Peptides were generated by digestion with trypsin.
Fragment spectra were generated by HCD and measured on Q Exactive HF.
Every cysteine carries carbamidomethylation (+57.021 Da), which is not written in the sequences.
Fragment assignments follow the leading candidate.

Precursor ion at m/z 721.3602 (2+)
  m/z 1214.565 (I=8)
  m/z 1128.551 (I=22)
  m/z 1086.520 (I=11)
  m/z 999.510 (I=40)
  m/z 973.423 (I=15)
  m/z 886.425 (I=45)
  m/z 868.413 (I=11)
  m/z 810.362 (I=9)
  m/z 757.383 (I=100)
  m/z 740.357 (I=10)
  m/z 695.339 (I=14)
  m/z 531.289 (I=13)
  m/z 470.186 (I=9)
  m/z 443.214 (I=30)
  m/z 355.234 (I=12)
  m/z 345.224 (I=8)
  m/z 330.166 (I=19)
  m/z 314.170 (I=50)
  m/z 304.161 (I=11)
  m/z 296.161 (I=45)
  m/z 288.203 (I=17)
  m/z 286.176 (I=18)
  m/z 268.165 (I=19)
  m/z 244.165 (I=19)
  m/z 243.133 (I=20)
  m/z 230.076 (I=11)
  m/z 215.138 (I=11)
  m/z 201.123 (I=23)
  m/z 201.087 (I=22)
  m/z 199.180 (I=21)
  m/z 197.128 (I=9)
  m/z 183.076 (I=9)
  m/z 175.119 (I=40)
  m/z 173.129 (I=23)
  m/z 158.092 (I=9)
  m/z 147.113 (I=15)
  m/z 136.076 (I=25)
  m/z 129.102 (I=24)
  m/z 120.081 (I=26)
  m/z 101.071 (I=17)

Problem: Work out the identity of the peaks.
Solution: y1 +R (175.119) | y2 +L (288.203) | y4 +NE (531.289) | y6 +PE (757.383) | y7 +E (886.425) | y8 +I (999.510) | y9 +E (1128.551) | b2 +(ac)-AS (201.087) | b3 +L (314.170) | b4 +E (443.214) | y1-NH3 (158.092) | y6-NH3 (740.357) | y7-H2O (868.413) | b2-H2O (183.076) | b3-H2O (296.161) | a3 (286.176) | int. SL-CO (173.129) | int. SL (201.123) | int. LE-CO (215.138) | int. LE (243.133) | int. SLE (330.166) | int. EPEN (470.186)

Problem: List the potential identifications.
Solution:
* (ac)-ASLEIEPENELR: confident, 99%

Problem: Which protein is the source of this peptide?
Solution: MSP domain-containing protein (PTTT1_LOCUS19356, A0A8J9SKK7), residues 2 to 13.